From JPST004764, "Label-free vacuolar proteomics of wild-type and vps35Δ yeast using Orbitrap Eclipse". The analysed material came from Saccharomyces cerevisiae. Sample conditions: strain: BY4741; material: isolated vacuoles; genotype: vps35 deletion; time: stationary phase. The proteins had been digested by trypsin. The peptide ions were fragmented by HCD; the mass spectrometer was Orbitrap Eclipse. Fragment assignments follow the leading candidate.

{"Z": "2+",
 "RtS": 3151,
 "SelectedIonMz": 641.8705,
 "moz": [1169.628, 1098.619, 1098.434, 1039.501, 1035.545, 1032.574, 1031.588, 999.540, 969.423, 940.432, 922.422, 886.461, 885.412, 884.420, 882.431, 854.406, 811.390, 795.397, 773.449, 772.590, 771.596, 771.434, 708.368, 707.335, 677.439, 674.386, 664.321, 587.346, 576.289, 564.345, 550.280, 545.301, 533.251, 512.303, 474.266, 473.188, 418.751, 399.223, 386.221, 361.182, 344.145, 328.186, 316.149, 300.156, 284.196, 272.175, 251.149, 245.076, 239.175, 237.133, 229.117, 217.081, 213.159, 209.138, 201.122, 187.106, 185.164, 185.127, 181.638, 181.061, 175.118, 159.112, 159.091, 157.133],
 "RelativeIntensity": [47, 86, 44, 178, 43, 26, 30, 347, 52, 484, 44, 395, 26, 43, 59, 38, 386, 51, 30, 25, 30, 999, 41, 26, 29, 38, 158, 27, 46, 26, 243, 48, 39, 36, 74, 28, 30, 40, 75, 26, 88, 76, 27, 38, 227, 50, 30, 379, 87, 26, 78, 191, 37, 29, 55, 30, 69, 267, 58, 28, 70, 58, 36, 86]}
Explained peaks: 175.118 -> y1, 361.182 -> y3, 474.266 -> y4, 587.346 -> y5, 674.386 -> y6, 771.434 -> y7, 386.221 -> y7++, 886.461 -> y8, 999.540 -> y9, 1098.619 -> y10, 185.127 -> b2, 284.196 -> b3, 512.303 -> b5, 157.133 -> a2, 185.164 -> internal VL-CO, 201.122 -> internal SI, 213.159 -> internal VL, 229.117 -> internal LD, 300.156 -> internal LGE, 328.186 -> internal VLD, 399.223 -> internal AVLD
Putative peptide: LAVLDPSILGER
Certainty: confident
Modifications: none
Error: -2.2 ppm
Intensity explained: 48%
Bonds covered: 9 of 11
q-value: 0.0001
Protein: Intermembrane lipid transfer protein VPS13 (VPS13, Q07878)
Protein's organism: Saccharomyces cerevisiae
Stretches of unproven order: L1-A2, G10-E11
Another precursor seems to contribute: DEVEFNPFMR (2+), giving 245.076 -> b2, 344.145 -> b3, 473.188 -> b4, 550.280 -> y4, 664.321 -> y5, 811.390 -> y6, 940.432 -> y7, 1039.501 -> y8